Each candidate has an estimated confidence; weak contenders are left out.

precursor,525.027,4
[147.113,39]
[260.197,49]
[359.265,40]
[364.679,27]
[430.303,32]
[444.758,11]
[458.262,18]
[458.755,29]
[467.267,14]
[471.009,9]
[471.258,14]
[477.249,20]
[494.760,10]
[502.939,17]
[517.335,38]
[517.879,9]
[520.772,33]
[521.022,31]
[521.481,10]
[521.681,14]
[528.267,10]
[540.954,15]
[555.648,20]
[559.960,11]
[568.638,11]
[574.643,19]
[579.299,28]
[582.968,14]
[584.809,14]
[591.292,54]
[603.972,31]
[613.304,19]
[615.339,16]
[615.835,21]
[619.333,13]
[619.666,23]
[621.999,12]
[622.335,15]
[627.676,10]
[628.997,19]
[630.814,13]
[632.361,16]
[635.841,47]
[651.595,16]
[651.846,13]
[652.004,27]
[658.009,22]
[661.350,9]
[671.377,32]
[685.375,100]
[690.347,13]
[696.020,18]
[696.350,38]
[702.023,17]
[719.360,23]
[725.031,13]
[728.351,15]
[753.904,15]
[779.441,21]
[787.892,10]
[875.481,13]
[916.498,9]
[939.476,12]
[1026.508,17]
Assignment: SETDLRRLGELVHNGC[Carbamidomethyl]IK (secure, 99%)
PTMs: carbamidomethylation on C16
Elemental formula: C87H149N29O29S
Intensity explained: 42%
Bonds covered: 10 of 17
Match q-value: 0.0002
Source protein: Chromodomain-helicase-DNA-binding protein 1 (CHD1, O14646)
Location: 1161-1178
Species: Homo sapiens
Neutral mass: 2096.079 Da
Assigned peaks: {"y1+": 147.113, "y2+": 260.197, "y6++": 364.679, "y16++++": 471.009, "y16++++ M+1": 471.258, "y4+": 477.249, "b13+++": 502.939, "precursor-NH3++++": 520.772, "precursor-NH3++++ M+1": 521.022, "b14+++": 540.954, "y14+++": 555.648, "b15+++": 559.960, "b10++": 579.299, "y5+": 591.292, "b16+++": 613.304, "y16+++": 627.676, "b11++": 635.841, "b12++": 685.375, "y6+": 728.351, "b13++": 753.904}
Probable co-eluting peptide: QELGRVIHLSNLPHSGYSDSAVLK, 5+, precursor 524.88. Ions: y3+ 359.265, y4+ 430.303, y5+ 517.335, y6+ 632.361, y9+ 939.476, y10+ 1026.508

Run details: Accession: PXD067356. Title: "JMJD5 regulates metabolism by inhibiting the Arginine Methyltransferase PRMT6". Species in the dataset: Homo sapiens and Mus musculus. Sample details: genotype: JMJD5 catalytically dead mutant. Enzyme used for proteolysis: trypsin. Spectra from Orbitrap Fusion Lumos, fragmentation method HCD.